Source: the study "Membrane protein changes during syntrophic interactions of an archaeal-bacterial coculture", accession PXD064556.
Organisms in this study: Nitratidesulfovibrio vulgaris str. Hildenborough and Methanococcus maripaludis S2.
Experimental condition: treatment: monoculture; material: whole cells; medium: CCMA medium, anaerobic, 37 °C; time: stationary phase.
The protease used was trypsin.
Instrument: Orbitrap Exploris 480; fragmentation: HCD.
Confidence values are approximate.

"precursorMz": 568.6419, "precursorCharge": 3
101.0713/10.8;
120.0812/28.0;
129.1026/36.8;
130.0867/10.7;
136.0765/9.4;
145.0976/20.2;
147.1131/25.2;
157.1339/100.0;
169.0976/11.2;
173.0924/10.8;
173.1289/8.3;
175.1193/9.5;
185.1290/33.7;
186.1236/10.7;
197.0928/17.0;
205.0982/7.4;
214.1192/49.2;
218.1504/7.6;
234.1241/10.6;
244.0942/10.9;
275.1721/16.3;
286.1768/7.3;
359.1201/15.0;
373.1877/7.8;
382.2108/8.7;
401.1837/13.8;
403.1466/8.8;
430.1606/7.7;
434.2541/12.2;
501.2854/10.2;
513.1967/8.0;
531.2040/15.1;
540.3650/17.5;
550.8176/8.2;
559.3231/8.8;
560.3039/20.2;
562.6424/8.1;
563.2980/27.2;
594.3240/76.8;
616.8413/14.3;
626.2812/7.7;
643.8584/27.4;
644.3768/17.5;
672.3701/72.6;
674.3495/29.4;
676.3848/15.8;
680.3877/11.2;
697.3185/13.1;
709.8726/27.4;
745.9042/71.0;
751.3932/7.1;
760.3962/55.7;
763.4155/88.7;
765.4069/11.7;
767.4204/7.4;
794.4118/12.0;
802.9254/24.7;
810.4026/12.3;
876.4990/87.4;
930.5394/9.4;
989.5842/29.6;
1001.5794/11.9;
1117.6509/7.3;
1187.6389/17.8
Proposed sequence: ALTADDQIISIEKMR
Certainty: very strong, 99%
Other candidates: none close
Modified residues: none | Molecular formula: C72H126N20O25S | Calculated monoisotopic mass: 1702.8924 Da | Precursor error: +6.7 ppm | Explained intensity: 50% | Cleavages seen: 12 of 14 | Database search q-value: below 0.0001 | Precursor neutral mass: 1702.904 Da | Order not fixed by the main ion series: A1-L2, K13-M14
Fragment annotation:
157.1339: a2
763.4155: y6
876.4990: y7
760.3962: y13++
185.1290: b2
989.5842: y8
674.3495: y11++
709.8726: y12++
563.2980: y4
145.0976: internal TA-CO
676.3848: y5
359.1201: internal DDQ
616.8413: y10++
697.3185: b7-H2O
810.4026: b8-H2O
434.2541: y3
765.4069: b14++
244.0942: internal DQ
101.0713: imm(Q)
173.0924: internal TA
175.1193: y1
559.3231: y9++
403.1466: internal TADD
382.2108: y6++
550.8176: y9-NH3++
562.6424: precursor-H2O+++
430.1606: internal ADDQ
286.1768: b3
1117.6509: y9
751.3932: y13-H2O++